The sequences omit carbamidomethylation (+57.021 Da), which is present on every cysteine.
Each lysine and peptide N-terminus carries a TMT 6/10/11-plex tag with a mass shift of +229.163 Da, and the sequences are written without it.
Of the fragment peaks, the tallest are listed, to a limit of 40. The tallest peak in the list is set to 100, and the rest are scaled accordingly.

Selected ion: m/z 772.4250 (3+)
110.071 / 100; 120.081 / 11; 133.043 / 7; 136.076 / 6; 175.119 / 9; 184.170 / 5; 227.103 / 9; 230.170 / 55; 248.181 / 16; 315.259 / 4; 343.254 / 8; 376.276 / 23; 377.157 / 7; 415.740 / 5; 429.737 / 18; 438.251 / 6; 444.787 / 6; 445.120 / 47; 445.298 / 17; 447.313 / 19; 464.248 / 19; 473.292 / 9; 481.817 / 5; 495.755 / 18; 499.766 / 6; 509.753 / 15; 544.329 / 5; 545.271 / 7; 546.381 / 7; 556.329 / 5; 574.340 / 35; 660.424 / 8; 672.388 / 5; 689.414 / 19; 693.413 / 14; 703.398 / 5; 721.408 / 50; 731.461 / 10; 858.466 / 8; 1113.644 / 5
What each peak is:
mz,ion
376.276,y1 +K
447.313,y2 +A
546.381,y3 +V
660.424,y4 +N
731.461,y5 +A
1113.644,y9
473.292,b3 +GSV
574.340,b4 +T
721.408,b5 +F
858.466,b6 +H
429.737,b6 2+
509.753,b7 2+ +C
545.271,b8 2+ +A
556.329,b4-H2O
703.398,b5-H2O
445.298,a3
693.413,a5
227.103,int(PE)
110.071,immonium H
120.081,immonium F
133.043,immonium C(cam)
230.170,whole tag
Sequence: GSVTFHCALGPEVANVAK (near certain)
PTMs: only the fixed ones
Molecular formula: C97[13C]8H169N25[15N]2O29S
Calculated mass: 2314.2509 Da
Matched intensity: 69%
Bonds covered: 12 of 17
From protein: Polymeric immunoglobulin receptor (PIGR, P01833)
Residues: 251-268
Organism: Homo sapiens

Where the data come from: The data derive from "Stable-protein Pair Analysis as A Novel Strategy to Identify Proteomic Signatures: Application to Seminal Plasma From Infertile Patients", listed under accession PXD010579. The sample material stems from Homo sapiens. Conditions of this sample: material: seminal plasma. The protease here was trypsin. The measurements used LTQ Orbitrap Velos as the mass spectrometer and HCD for fragmentation.